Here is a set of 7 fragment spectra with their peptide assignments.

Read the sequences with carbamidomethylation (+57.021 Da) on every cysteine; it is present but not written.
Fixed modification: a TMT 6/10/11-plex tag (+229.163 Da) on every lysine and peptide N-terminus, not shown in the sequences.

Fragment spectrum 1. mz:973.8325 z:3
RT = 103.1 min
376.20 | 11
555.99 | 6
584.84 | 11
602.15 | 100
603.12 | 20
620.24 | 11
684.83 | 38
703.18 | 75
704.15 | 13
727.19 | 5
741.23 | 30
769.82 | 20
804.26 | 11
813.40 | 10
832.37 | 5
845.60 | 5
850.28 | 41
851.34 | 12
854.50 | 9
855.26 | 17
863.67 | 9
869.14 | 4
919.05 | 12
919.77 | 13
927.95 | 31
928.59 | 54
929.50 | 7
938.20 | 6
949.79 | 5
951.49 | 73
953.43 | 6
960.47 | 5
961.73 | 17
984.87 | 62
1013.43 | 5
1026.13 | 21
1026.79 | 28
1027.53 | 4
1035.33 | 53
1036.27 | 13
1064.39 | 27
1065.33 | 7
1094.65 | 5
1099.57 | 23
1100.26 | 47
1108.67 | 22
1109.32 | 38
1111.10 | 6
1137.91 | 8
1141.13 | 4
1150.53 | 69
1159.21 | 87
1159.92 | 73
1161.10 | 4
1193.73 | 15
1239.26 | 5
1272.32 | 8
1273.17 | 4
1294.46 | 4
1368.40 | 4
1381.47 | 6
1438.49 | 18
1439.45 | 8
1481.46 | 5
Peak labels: 376.20 y_1 +K, 602.15 y_3 +PE, 703.18 y_4 +T, 850.28 y_5 +F, 951.49 y_6 +T, 1064.39 y_7 +I, 1294.46 y_9 +TE, 1381.47 y_10 +S, 1438.49 y_11 +G, 1026.13 y_17^2, 1094.65 y_18^2 +H, 869.14 b_6, 555.99 b_8^2 +LE, 584.84 b_9^2 +G, 1239.26 b_10 +A, 620.24 b_10^2, 1368.40 b_11 +E, 684.83 b_11^2, 1481.46 b_12 +I, 741.23 b_12^2, 769.82 b_13^2 +G, 813.40 b_14^2 +S, 863.67 b_15^2 +T, 928.59 b_16^2 +E, 984.87 b_17^2 +I, 1035.33 b_18^2 +T, 1109.32 b_19^2 +F, 1159.21 b_20^2 +T, 1272.32 b_22^2 +PE, 960.47 y_16-H2O^2, 804.26 b_14-H2O^2, 1150.53 b_20-H2O^2, 855.26 b_15-H2O^2 or b_15-NH3^2, 919.77 b_16-H2O^2 or b_16-NH3^2, 1026.79 b_18-H2O^2 or b_18-NH3^2, 603.12 y_3 M+1, 704.15 y_4 M+1, 851.34 y_5 M+1, 1065.33 y_7 M+1, 1439.45 y_11 M+1
ID: DLCGGHLEGAEIGSTEITFTPEK
Probability correct: 0.99
Calculated monoisotopic mass: 2918.4737 Da
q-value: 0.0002
Precursor neutral mass: 2918.476 Da

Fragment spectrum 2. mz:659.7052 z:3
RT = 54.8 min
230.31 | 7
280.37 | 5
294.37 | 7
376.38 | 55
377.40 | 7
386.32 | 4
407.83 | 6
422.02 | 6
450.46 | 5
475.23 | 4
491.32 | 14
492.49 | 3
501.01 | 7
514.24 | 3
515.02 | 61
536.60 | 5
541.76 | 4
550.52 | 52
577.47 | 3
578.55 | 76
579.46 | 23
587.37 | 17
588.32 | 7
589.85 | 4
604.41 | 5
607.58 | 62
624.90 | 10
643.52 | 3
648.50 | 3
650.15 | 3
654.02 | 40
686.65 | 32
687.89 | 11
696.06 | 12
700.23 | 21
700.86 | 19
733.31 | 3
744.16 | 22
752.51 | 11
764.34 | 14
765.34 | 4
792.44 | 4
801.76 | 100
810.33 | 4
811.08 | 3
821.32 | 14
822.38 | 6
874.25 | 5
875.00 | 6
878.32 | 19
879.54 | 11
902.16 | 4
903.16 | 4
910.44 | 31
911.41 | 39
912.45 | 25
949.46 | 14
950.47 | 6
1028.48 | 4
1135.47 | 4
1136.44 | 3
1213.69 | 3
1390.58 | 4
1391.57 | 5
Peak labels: 376.38 y_1 +K, 491.32 y_2 +D, 764.34 y_4 +WS, 821.32 y_5 +G, 878.32 y_6 +G, 949.46 y_7 +A, 475.23 y_7^2, 1135.47 y_9 +GE, 1390.58 y_12 +PSA, 696.06 y_12^2, 587.37 b_1 +K, 294.37 b_1^2, 386.32 b_3^2 +PS, 450.46 b_5^2 +AG, 1028.48 b_6 +E, 515.02 b_6^2, 550.52 b_7^2 +A, 1213.69 b_9 +GG, 607.58 b_9^2, 700.23 b_10^2 +W, 744.16 b_11^2 +S, 801.76 b_12^2 +D, 792.44 b_12-H2O^2, 578.55 y_3 or b_8^2, 654.02 prec-H2O^3, 377.40 y_1 M+1, 492.49 y_2 M+1, 588.32 b_1 M+1, 765.34 y_4 M+1, 822.38 y_5 M+1, 950.47 y_7 M+1, 1136.44 y_9 M+1
ID: KPSAGEAGGWSDK
Probability correct: 0.99
Calculated monoisotopic mass: 1976.0936 Da
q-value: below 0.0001
Precursor neutral mass: 1976.094 Da

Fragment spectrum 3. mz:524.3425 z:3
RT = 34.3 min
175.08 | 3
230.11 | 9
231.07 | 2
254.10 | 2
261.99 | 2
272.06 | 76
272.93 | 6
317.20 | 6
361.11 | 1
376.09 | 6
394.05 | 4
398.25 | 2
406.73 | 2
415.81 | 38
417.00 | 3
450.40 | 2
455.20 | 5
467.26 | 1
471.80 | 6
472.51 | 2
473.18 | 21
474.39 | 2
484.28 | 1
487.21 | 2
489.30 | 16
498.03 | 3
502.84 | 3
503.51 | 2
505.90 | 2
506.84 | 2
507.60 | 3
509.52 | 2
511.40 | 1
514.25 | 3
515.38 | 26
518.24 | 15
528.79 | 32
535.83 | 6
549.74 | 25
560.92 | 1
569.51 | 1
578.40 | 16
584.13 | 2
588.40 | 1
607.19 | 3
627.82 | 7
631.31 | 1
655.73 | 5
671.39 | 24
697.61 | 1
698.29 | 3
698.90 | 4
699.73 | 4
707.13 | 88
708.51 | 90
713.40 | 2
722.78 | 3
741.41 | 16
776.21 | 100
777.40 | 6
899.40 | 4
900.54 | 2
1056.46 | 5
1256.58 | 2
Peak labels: 376.09 y_1 +K, 473.18 y_2 +P, 415.81 y_3^2 +K, 1056.46 y_5 +PE, 528.79 y_5^2, 578.40 y_6^2 +V, 627.82 y_7^2 +V, 317.20 b_1 +S, 515.38 b_3 +VV, 741.41 b_5 +PE, 549.74 b_6^2 +K, 455.20 y_2-H2O, 487.21 a_3, 518.24 prec-H2O^3
ID: SVVPEKPK
Probability correct: 0.99
Calculated monoisotopic mass: 1570.0063 Da
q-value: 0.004
Precursor neutral mass: 1570.006 Da

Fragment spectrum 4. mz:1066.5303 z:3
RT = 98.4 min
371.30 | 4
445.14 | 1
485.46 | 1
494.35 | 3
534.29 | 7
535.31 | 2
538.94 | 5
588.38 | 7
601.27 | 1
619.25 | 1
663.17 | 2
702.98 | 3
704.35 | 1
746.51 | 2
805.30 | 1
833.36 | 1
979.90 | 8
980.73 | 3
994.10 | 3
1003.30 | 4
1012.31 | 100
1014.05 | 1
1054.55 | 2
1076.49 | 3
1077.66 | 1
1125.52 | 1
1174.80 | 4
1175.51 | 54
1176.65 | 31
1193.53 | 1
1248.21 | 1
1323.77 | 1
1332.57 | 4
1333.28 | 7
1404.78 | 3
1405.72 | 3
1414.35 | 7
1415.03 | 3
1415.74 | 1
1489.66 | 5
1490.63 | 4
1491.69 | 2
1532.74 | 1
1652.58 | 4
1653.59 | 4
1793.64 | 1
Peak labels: 371.30 y_3 +PVR, 534.29 y_4 +Y, 1404.78 y_12, 702.98 y_12^2, 1012.31 y_18^2, 1076.49 b_9, 538.94 b_9^2, 1175.51 b_10 +V, 1532.74 b_13 +PPY, 1332.57 b_24^2, 1414.35 b_25^2 +Y, 994.10 b_18-H2O^2, 535.31 y_4 M+1, 1077.66 b_9 M+1, 1176.65 b_10 M+1, 1405.72 y_12 M+1
ID: VSCSPTSGAVPPYSSSPNPYQTAVYPVR
Probability correct: 0.90
Calculated monoisotopic mass: 3196.5702 Da
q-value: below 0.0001
Precursor neutral mass: 3196.569 Da

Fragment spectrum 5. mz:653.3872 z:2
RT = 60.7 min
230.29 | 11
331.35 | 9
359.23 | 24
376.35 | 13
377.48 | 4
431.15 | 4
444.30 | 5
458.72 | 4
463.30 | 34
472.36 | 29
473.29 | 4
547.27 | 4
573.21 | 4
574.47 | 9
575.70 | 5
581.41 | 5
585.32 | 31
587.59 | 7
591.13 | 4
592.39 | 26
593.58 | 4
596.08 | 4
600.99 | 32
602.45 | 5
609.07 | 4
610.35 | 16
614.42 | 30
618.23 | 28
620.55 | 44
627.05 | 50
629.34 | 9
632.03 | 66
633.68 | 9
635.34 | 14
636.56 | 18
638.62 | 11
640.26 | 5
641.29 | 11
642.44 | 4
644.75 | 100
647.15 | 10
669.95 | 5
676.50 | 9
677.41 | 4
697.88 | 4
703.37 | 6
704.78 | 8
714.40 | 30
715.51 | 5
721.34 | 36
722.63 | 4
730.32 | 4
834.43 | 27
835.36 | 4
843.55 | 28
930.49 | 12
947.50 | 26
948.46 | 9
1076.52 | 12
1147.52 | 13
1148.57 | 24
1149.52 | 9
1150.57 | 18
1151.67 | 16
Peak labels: 376.35 y_1 +K, 463.30 y_2 +S, 592.39 y_3 +E, 721.34 y_4 +E, 834.43 y_5 +I, 947.50 y_6 +L, 359.23 b_1 +E, 472.36 b_2 +L, 585.32 b_3 +I, 714.40 b_4 +E, 843.55 b_5 +E, 930.49 b_6 +S, 703.37 y_4-H2O, 331.35 a_1, 444.30 a_2, 644.75 prec-H2O^2, 377.48 y_1 M+1, 473.29 b_2 M+1, 593.58 y_3 M+1, 715.51 b_4 M+1, 835.36 y_5 M+1, 948.46 y_6 M+1
ID: ELIEESK
Probability correct: 0.99
Calculated monoisotopic mass: 1304.7593 Da
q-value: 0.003
Precursor neutral mass: 1304.760 Da

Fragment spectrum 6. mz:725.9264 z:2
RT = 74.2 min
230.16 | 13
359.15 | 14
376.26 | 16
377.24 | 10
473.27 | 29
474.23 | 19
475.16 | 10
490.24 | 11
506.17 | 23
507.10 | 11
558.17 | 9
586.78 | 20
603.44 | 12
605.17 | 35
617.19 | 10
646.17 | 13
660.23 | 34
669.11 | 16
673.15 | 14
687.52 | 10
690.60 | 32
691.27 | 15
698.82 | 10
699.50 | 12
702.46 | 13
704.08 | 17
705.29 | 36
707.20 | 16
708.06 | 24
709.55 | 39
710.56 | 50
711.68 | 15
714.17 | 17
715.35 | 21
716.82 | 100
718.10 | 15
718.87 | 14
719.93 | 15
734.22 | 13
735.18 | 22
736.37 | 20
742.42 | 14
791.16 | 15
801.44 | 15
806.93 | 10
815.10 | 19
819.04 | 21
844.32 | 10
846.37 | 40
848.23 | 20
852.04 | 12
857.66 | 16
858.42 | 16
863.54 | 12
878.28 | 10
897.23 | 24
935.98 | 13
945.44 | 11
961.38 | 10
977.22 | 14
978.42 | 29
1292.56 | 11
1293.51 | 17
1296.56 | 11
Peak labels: 376.26 y_1 +K, 490.24 y_2 +N, 660.23 y_4 +GL, 846.37 y_5 +W, 945.44 y_6 +V, 506.17 b_2 +EF, 605.17 b_3 +V, 791.16 b_4 +W, 848.23 b_5 +G, 961.38 b_6 +L, 359.15 b_1 or y_1-NH3, 716.82 prec-H2O^2
ID: EFVWGLNK
Probability correct: 0.99
Calculated monoisotopic mass: 1449.8386 Da
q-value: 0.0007
Precursor neutral mass: 1449.838 Da

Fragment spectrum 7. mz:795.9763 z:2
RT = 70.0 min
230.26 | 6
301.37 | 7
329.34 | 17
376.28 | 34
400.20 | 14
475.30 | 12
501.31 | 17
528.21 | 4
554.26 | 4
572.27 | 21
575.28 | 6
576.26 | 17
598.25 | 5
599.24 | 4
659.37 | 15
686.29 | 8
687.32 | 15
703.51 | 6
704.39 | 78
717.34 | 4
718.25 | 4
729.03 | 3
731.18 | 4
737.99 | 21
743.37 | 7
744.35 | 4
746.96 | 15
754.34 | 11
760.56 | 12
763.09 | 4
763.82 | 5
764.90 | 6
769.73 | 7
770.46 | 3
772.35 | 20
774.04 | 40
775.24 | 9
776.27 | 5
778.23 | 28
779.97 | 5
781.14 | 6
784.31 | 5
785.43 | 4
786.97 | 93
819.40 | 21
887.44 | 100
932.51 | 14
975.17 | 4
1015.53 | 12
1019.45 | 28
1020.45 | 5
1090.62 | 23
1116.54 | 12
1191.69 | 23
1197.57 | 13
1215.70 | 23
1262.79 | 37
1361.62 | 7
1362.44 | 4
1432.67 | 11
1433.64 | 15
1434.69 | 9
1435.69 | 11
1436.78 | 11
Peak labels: 376.28 y_1 +K, 475.30 y_2 +V, 576.26 y_3 +T, 704.39 y_4 +Q, 819.40 y_5 +D, 932.51 y_6 +L, 1019.45 y_7 +S, 1090.62 y_8 +A, 1191.69 y_9 +T, 1262.79 y_10 +A, 329.34 b_1 +V, 400.20 b_2 +A, 501.31 b_3 +T, 572.27 b_4 +A, 659.37 b_5 +S, 772.35 b_6 +L, 887.44 b_7 +D, 1015.53 b_8 +Q, 1116.54 b_9 +T, 1215.70 b_10 +V, 687.32 y_4-NH3, 554.26 b_4-H2O, 754.34 b_6-H2O, 1197.57 b_10-H2O, 786.97 prec-H2O^2, 1020.45 y_7 M+1
ID: VATASLDQTVK
Probability correct: 0.99
Calculated monoisotopic mass: 1589.9394 Da
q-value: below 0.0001
Precursor neutral mass: 1589.938 Da

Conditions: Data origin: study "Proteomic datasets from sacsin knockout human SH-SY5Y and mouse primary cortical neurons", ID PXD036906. Sample source (organism): Mus musculus. Proteins were subjected to digestion with trypsin. MS/MS fragmentation: CID. Low-resolution MS/MS; allow 0.5 m/z on fragment masses.